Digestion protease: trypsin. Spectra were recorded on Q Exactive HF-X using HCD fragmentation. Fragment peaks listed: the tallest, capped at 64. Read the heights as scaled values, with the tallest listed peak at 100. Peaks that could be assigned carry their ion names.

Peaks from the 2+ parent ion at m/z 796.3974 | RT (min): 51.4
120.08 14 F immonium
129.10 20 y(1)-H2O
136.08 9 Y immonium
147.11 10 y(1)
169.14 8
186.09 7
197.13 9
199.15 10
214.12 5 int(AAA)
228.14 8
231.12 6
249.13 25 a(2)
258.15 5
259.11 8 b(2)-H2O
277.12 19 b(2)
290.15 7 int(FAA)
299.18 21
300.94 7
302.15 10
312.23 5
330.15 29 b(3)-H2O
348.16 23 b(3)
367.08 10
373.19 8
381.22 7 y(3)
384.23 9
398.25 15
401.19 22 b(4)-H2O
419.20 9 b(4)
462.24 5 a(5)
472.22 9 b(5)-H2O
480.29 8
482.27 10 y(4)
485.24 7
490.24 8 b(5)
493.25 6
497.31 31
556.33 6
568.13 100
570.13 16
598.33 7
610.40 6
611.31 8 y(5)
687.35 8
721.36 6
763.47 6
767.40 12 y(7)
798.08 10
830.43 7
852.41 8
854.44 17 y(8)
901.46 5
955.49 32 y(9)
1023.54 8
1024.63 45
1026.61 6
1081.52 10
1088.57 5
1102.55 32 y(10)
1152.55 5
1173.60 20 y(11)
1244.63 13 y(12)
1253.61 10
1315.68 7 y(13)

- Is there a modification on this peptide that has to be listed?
  The answer is no.

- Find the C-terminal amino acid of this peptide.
  Lysine, K.

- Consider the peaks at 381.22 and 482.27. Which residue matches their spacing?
  Gap: 101.05 | Match: threonine (T) | Residue mass: 101.05

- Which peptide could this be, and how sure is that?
  EFAAAFTSGVETAYK
Match confidence: confident, 99%

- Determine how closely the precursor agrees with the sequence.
  m/z (calc) = 796.3856; error = +14.9 ppm.

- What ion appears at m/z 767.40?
  Ion y(7) is the peak at m/z 767.40: the last 7 residues (GVETAYK), charge 1+.

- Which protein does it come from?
  DAK2 domain-containing protein (RAK27_17205, A0AAW9K3M9, Carnobacterium maltaromaticum), residues 109 to 123.

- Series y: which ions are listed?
  y1, y3, y4, y5, y7, y8, y9, y10, y11, y12 and y13.